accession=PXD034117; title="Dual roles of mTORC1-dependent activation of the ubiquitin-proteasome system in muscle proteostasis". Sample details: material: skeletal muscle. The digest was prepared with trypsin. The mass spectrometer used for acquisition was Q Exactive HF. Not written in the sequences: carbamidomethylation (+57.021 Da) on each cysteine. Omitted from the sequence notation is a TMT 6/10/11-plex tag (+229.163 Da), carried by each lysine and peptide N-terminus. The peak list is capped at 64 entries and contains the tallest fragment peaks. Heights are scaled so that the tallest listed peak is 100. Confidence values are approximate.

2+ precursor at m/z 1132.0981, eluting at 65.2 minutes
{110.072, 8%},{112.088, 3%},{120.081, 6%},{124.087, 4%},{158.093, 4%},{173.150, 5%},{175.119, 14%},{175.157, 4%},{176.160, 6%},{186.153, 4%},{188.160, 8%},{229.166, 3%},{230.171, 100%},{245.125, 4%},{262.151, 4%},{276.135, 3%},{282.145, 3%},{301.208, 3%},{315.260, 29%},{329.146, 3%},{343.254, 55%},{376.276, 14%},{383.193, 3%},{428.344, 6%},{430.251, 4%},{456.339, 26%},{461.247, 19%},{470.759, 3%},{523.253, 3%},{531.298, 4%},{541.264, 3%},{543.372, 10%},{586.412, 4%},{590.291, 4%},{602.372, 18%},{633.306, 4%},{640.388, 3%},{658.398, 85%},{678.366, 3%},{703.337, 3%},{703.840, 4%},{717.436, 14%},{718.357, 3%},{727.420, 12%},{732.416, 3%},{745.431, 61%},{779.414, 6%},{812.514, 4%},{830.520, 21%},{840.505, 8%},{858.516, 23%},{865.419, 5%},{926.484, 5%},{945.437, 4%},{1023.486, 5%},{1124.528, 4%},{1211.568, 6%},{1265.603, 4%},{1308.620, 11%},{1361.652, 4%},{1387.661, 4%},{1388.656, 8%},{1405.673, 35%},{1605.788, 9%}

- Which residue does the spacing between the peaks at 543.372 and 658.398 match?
  A difference of 115.026 is observed; it matches aspartate (D), residue mass 115.027.

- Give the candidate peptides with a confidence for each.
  {"LLSDSLPPSTGTFQEAQSR": "very strong, 99%"}

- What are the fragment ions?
  cleaved tag (230.171) | b4 (658.398) | b5 (745.431) | b1 (343.254) | y13 (1405.673) | a1 (315.260) | b2 (456.339) | b6 (858.516) | a6 (830.520) | y4 (461.247) | y1 (175.119) | a5 (717.436) | b5-H2O (727.420) | y12 (1308.620) | b3 (543.372) | y15 (1605.788) | b6-H2O (840.505) | y13-NH3 (1388.656) | a2 (428.344) | immonium F (120.081) | y11 (1211.568) | y9 (1023.486) | y7 (865.419) | y10 (1124.528) | y13-H2O (1387.661) | y2 (262.151) | y5 (590.291) | y1-NH3 (158.093) | y13²⁺ M+1 (703.840) | y2-NH3 (245.125) | b4-H2O (640.388) | FQ internal (276.135) | QEA internal (329.146) | PPS internal (282.145) | PPSTGT internal (541.264) | y13²⁺ (703.337) | PPST internal (383.193) | immonium R-NH3 (112.088)

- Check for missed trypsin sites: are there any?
  It has none.

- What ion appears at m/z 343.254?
  The ion observed at m/z 343.254 is b1. It represents the first residue (L), charge 1+.

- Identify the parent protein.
  Talin-1 (Tln1, P26039), residues 1223 to 1241.